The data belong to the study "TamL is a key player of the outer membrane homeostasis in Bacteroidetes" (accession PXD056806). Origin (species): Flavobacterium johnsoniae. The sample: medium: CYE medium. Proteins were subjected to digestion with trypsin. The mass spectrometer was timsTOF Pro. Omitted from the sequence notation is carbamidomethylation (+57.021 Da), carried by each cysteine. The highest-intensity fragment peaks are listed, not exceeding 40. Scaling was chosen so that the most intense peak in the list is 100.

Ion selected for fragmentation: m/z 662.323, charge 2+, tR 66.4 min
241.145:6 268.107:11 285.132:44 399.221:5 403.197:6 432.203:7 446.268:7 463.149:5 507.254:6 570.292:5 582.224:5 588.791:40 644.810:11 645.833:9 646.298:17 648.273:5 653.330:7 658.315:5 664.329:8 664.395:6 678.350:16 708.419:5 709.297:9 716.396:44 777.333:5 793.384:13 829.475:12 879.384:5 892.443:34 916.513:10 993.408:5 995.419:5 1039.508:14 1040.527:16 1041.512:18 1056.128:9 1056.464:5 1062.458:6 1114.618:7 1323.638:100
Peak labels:
* 446.268 = y4
* 678.350 = y6
* 793.384 = y7
* 892.443 = y8
* 1039.508 = y9
* 588.791 = y10++
* 285.132 = b2
* 432.203 = b3
* 646.298 = b5
* 777.333 = b6
* 993.408 = b8
* 653.330 = parent-H2O++
* 1323.638 = parent
* 463.149 = internal DMTD
Proposed sequence: FHFVDMTDIAK
Confidence: 0.50
Other possibilities: FHFVDMTDLAK (confidence 0.50)
I/L variants: identical fragment masses.
Neutral mass: 1322.631 Da